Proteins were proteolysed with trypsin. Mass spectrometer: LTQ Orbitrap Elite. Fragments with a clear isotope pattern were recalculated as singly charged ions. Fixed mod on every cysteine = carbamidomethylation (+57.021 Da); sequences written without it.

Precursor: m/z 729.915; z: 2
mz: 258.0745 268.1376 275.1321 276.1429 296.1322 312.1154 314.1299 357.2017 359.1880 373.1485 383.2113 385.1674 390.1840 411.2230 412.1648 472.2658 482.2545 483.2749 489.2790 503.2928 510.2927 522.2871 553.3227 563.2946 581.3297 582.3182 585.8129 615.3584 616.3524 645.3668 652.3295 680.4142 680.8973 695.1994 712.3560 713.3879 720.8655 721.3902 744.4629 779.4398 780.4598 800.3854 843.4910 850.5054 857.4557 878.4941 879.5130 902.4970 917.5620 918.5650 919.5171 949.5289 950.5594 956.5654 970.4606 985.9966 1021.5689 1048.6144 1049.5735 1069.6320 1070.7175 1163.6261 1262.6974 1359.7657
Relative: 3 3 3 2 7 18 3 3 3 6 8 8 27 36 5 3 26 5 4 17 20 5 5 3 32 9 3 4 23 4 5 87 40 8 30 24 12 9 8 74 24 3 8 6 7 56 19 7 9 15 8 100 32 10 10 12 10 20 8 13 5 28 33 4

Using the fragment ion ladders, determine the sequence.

In neutral form, the 2+ precursor at m/z 729.915 has a mass of 1457.815 Da.

Series: y; read from: C-terminus; start: water plus a proton (19.018):
y? 390.1840: +371.1662 = a gap, not read here
y? 616.3524: +226.1684 = possibly L/I + L/I
y? 878.4941: +262.1417 = a gap (could be V + Y, in either order)
y? 949.5289: +71.0348 = A
y? 1048.6144: +99.0855 = V
y? 1163.6261: +115.0117 = D
y? 1262.6974: +99.0713 = V
y? 1359.7657: +97.0683 = P
The gap from the last y ion to the whole peptide (MH+) is 99.06, which corresponds to V

b series, read from the N-terminus, starting from a proton (1.007):
b? 411.2230: +410.2157 = a gap, not read here
b? 510.2927: +99.0697 = V
b? 581.3297: +71.0370 = A
b? 680.4142: +99.0845 = V
b? 843.4910: +163.0768 = Y
b? 956.5654: +113.0744 = L/I
b? 1069.6320: +113.0666 = L/I
What is left from the last b ion to MH+ less water: 371.18 = a gap, not read here

Together the steps give VPVDVAVYLL[371.1662], with each open stretch written as its mass. Leu and Ile weigh the same, so both are written L.

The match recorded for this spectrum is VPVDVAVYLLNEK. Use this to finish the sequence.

- NEK: calculated 371.180, observed 371.1662
Its calculated mass is 1457.813 Da, and the precursor gives 1457.815.

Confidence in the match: firm
Explained peaks: 390.1840 (y3), 503.2928 (y4), 616.3524 (y5), 779.4398 (y6), 878.4941 (y7), 949.5289 (y8), 1048.6144 (y9), 1163.6261 (y10), 582.3182 (y10²⁺), 1262.6974 (y11), 1359.7657 (y12), 411.2230 (b4), 510.2927 (b5), 581.3297 (b6), 680.4142 (b7), 843.4910 (b8), 956.5654 (b9), 1069.6320 (b10), 721.3902 (prec-NH3²⁺), 482.2545 (int. PVDVA)